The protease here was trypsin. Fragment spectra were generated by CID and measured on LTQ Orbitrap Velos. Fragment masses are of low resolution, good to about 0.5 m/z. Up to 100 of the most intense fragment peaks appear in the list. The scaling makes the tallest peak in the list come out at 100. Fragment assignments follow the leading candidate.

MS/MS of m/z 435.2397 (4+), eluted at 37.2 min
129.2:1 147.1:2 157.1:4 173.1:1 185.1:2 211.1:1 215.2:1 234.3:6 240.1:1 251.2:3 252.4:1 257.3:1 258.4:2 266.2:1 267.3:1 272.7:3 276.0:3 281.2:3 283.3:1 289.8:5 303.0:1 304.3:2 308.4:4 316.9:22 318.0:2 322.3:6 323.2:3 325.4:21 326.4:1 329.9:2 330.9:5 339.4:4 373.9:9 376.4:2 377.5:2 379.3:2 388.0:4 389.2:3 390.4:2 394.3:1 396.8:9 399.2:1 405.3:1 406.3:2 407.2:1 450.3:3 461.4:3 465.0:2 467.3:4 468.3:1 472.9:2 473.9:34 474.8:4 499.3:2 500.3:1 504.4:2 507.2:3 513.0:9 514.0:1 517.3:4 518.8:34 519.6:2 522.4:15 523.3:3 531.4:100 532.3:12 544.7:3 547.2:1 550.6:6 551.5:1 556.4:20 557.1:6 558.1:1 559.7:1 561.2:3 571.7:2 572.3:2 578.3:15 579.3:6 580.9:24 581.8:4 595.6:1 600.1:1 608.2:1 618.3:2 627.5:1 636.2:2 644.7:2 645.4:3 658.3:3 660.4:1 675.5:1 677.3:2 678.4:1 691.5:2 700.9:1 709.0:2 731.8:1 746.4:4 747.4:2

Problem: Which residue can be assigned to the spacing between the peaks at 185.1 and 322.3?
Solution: Delta = 137.2; match: histidine (H) (residue mass 137.1).

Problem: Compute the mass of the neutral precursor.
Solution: Mass (neutral) 1736.930 Da, computed as (m/z − 1.00728) × 4.

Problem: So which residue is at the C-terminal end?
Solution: Lysine, symbol K.

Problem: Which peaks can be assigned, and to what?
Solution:
m/z 147.1: y1 +K
m/z 276.0: y2 +E
m/z 517.3: y4 +QI
m/z 645.4: y5 +K
m/z 746.4: y6 +T
m/z 373.9: y6++
m/z 473.9: y8++ +SL
m/z 531.4: y9++ +D
m/z 580.9: y10++ +V
m/z 518.8: y13+++ +HQQ
m/z 556.4: y14+++ +L
m/z 185.1: b2 +AL
m/z 322.3: b3 +H
m/z 450.3: b4 +Q
m/z 578.3: b5 +Q
m/z 677.3: b6 +V
m/z 396.8: b7++ +D
m/z 522.4: y9-H2O++
m/z 157.1: a2
m/z 579.3: b5 M+1
m/z 678.4: b6 M+1
m/z 747.4: y6 M+1

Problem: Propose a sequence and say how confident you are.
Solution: ALHQQVDSLTKQIEK (99%)